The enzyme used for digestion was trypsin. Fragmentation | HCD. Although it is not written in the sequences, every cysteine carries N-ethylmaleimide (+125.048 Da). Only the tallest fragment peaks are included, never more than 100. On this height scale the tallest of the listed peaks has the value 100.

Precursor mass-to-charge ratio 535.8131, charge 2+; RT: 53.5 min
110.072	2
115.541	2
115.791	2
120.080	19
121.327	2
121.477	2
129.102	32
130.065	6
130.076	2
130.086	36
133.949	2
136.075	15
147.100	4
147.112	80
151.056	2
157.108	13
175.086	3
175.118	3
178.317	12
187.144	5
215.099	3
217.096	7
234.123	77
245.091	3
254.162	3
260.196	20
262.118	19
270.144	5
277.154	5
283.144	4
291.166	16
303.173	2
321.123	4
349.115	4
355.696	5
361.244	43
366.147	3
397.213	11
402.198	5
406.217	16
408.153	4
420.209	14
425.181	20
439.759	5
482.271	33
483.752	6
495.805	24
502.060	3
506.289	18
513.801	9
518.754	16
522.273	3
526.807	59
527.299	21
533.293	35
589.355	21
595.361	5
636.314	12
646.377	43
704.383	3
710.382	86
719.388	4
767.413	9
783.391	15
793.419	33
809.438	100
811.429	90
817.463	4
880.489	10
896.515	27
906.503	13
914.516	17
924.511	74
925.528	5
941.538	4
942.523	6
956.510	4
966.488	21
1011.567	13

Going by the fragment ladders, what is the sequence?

For the precursor at m/z 535.8131 in charge state 2+, the neutral mass is 1069.612 Da.

y series | from C-terminus | start H2O + H+ (19.018):
y1 147.112: +128.094 = K
y2 260.196: +113.084 = L/I
y3 361.244: +101.048 = T
y5 589.355: +228.111 = a gap, perhaps D + L/I, or E + V, or M + P
y6 704.383: +115.028 = D
y7 817.463: +113.080 = L/I
y8 914.516: +97.053 = P
Going from the last y ion to the whole peptide (MH+): 156.10 = R

The b series goes from the N-terminus, and its starting value is a proton (1.007):
b2 254.162: +253.155 = a gap, perhaps P + R
b4 482.271: +228.109 = a gap, perhaps D + L/I, or E + V, or M + P
b5 595.361: +113.090 = L/I
b6 710.382: +115.021 = D
b7 811.429: +101.047 = T
b8 924.511: +113.082 = L/I
What remains between the final b ion and the whole peptide (MH+, less water)? 128.10 = K

matched_peptide = RPLDIDTIK; calculated_mass = 1069.613 Da. The masses do not tell L from I, so that choice is not read from the ladders.

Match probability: 99%
Identified fragments:
129.102 → y1-18
130.086 → y1-17
147.112 → y1
254.162 → b2
260.196 → y2
355.696 → b6^2+
361.244 → y3
397.213 → b7-18^2+
406.217 → b7^2+
482.271 → b4
526.807 → precursor-18^2+
527.299 → precursor-17^2+
589.355 → y5
595.361 → b5
704.383 → y6
710.382 → b6
793.419 → b7-18
811.429 → b7
817.463 → y7
896.515 → y8-18
906.503 → b8-18
914.516 → y8
924.511 → b8